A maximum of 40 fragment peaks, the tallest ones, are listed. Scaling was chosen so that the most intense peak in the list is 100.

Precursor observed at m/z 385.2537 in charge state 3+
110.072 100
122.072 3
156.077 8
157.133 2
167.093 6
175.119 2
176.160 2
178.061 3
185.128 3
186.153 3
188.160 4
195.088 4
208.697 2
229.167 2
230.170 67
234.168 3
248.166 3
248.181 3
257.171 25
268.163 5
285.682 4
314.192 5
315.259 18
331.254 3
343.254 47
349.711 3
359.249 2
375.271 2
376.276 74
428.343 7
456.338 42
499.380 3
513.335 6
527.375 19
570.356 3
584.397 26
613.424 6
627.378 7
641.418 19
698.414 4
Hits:
  (+229.16)-LLAGGHK(+229.16) (0.70)
  (+229.16)-LIAGGHK(+229.16) (0.30)
These differ only by I and L, which have the same mass.
Precursor neutral mass: 1152.739 Da
Assignments (first sequence): immonium H at 110.072 | int LA-CO at 157.133 | int GH-CO at 167.093 | int LA at 185.128 | int GH at 195.088 | whole tag at 230.170 | y2 2+ at 257.171 | y3 2+ at 285.682 | y4 2+ at 314.192 | a1 at 315.259 | b1 at 343.254 | y5 2+ at 349.711 | y1-NH3 at 359.249 | y1 at 376.276 | a2 at 428.343 | b2 at 456.338 | a3 at 499.380 | y2 at 513.335 | b3 at 527.375 | y3 at 570.356 | b4 at 584.397 | a5 at 613.424 | y4 at 627.378 | b5 at 641.418 | y5 at 698.414

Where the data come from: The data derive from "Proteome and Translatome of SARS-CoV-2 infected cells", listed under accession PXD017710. The sample analysed here came from Homo sapiens. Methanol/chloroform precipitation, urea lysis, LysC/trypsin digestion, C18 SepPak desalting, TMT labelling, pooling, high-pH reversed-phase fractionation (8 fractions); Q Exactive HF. Experimental condition: run type: fraction series; material: cells; fraction: 7. The proteins underwent trypsin digestion. Instrument = Q Exactive HF; fragmentation = HCD.